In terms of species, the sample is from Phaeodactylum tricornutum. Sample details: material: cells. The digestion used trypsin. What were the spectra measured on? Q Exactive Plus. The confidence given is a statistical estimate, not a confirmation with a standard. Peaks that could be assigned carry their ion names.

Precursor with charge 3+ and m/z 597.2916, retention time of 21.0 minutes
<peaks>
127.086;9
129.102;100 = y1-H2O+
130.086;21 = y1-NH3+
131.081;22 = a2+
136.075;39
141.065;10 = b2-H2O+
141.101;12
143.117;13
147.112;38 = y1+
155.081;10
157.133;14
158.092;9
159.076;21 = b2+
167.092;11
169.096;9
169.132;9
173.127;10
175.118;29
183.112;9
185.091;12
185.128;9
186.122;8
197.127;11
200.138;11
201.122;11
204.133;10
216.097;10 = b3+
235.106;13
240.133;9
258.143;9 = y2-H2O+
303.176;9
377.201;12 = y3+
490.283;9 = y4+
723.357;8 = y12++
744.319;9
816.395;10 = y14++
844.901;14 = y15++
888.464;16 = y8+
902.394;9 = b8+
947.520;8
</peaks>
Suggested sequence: TGGED[+57.0215]RTQPSVDLTEK, uncertain; else TGGE[+57.0215]DRTQPSVDLTEK, outside chance
Precursor neutral mass: 1788.853 Da